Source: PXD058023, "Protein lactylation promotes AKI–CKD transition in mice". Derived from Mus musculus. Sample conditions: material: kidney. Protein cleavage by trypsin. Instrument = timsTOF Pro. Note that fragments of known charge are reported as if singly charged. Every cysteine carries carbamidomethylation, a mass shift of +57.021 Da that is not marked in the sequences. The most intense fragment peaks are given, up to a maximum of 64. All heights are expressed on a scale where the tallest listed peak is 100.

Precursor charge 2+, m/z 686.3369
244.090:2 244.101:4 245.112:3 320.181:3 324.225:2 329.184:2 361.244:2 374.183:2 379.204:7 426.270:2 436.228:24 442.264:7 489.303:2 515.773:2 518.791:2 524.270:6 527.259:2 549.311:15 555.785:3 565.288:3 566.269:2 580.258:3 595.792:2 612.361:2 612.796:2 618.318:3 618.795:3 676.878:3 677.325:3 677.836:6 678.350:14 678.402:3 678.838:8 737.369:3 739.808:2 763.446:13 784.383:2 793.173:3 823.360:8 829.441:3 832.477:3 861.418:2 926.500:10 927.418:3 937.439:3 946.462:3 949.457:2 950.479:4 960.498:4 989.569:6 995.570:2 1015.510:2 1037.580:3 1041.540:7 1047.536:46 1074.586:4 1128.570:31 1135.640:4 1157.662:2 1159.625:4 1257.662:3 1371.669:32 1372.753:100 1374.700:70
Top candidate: GWSDYK[hydroxyisobutyryl]LGFGR, 0.90
Modifications: hydroxyisobutyrylation on K6
Elemental formula: C64H90N16O18
Calculated monoisotopic mass: 1370.6619 Da
Intensity explained: 31%
Cleavages seen: 7 of 10
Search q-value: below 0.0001
Taxon: Mus musculus
Identified fragments: y3 at 379.204; y4 at 436.228; y5 at 549.311; y9-H2O 2+ at 555.785; internal SDYK[hydroxyisobutyryl] at 580.258; precursor-H2O 2+ at 677.325; precursor-NH3 2+ at 677.836; y6 at 763.446; b6 at 823.360; y7 at 926.500; y8 at 1041.540; y9 at 1128.570; precursor at 1371.669